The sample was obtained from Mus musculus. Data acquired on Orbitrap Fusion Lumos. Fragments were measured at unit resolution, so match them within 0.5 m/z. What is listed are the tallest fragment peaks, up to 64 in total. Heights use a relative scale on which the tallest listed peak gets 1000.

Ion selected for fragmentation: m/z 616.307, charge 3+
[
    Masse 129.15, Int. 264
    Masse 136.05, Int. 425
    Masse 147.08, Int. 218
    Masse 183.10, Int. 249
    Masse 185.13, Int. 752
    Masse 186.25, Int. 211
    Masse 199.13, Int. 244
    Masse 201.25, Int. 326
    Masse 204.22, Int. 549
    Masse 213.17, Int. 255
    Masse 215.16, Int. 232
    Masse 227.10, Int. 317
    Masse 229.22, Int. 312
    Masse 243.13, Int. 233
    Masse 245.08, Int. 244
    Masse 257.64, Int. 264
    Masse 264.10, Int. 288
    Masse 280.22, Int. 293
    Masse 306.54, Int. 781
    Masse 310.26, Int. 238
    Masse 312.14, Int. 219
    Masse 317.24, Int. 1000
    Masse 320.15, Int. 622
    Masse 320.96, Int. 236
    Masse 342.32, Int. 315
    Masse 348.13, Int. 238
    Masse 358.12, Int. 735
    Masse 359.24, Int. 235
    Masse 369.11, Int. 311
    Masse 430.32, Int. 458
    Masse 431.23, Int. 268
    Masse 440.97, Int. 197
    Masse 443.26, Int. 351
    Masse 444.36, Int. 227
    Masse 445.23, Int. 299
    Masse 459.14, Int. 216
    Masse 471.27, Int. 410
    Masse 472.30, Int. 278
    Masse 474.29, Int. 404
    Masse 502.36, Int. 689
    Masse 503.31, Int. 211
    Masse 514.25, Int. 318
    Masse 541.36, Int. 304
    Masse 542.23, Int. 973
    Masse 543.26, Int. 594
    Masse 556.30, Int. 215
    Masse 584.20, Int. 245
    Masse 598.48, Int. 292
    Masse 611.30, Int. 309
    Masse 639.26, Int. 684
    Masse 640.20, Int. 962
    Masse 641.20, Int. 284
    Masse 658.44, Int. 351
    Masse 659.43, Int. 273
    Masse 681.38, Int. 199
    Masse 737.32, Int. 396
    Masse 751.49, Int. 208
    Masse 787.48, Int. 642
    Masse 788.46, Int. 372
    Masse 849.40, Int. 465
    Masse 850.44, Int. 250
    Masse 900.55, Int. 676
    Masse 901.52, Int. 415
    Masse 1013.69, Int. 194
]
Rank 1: T[Phospho]PS[Phospho]PPPPILEDIILGK
Confidence: 0.99
Calculated mass: 1845.8930 Da; Matched intensity: 43%; Source protein: Zinc finger CCCH domain-containing protein 13 (Zc3h13, E9Q784); Organism: Mus musculus; Precursor neutral mass: 1845.899 Da; Stretches of unproven order: T1-P5, D11-I12
Identified fragments: 317.24 (y3) | 542.23 (b5-H3PO4) | 640.20 (b5) | 639.26 (b6-H3PO4) | 900.55 (y8) | 787.48 (y7) | 204.22 (y2) | 849.40 (b8-H3PO4) | 430.32 (y4) | 901.52 (y8 13C) | 474.29 (b8^2) | 737.32 (b6) | 788.46 (y7 13C) | 658.44 (y6) | 445.23 (b4-H3PO4) | 641.20 (b5 13C) | 129.15 (y1-H2O) | 850.44 (b8-H3PO4 13C) | 348.13 (b3-H3PO4) | 147.08 (y1) | 556.30 (y10^2) | 1013.69 (y9)